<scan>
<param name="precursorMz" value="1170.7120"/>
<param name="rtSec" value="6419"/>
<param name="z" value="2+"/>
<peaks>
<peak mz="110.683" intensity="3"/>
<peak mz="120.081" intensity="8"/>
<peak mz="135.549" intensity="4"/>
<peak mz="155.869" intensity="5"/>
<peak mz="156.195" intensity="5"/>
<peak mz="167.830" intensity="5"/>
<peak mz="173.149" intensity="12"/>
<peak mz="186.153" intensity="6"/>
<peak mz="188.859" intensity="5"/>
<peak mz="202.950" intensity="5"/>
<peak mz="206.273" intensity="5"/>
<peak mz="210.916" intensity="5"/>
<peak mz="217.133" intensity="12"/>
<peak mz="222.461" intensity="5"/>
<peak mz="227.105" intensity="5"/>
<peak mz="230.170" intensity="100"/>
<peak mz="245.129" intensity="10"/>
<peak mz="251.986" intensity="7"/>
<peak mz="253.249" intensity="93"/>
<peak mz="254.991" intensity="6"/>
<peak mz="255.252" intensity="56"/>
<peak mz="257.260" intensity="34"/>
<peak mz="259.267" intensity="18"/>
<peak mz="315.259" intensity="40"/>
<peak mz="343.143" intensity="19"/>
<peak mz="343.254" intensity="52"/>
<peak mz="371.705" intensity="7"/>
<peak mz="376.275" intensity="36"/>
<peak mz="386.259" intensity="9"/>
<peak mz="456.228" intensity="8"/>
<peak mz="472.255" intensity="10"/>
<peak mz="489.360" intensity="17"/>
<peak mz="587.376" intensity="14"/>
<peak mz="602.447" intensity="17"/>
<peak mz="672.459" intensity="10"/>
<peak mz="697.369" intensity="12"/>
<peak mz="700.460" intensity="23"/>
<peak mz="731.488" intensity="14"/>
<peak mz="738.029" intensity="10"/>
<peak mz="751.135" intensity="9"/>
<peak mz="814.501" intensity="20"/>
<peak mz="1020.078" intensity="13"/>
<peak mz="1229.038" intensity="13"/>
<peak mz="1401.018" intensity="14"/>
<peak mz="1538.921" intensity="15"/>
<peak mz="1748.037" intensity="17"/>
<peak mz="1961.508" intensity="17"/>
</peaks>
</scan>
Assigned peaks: 120.081: F immonium, 230.170: whole tag, 315.259: a1, 343.143: int(NPM), 343.254: b1, 376.275: y1, 456.228: int(LNPM), 472.255: int(PFLN), 489.360: y2, 587.376: b3, 602.447: y3, 697.369: int(PMNLLQ), 700.460: b4, 731.488: y4, 814.501: b5
Sequence: (+229.16)-LPFLNPMNLLQVEILK(+229.16)
Match probability: 0.99
PTMs: a TMT 6/10/11-plex tag on the N-terminus and a TMT 6/10/11-plex tag on K16 | Elemental formula: C105[13C]8H188N22[15N]2O26S | Calculated mass: 2339.4056 Da | Mass error: +1.6 ppm | Share of listed intensity explained: 47% | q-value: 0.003 | Taxon: Pisum sativum

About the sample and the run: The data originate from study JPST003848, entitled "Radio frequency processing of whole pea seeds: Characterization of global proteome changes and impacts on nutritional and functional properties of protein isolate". Derived from Lathyrus oleraceus subsp. oleraceus. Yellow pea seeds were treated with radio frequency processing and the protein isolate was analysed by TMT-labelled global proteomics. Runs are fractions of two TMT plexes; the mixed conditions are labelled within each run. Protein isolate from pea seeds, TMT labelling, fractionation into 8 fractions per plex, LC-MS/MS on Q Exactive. Experimental condition: material: seed protein isolate. The peptides come from proteins digested with trypsin. Source instrument: Q Exactive.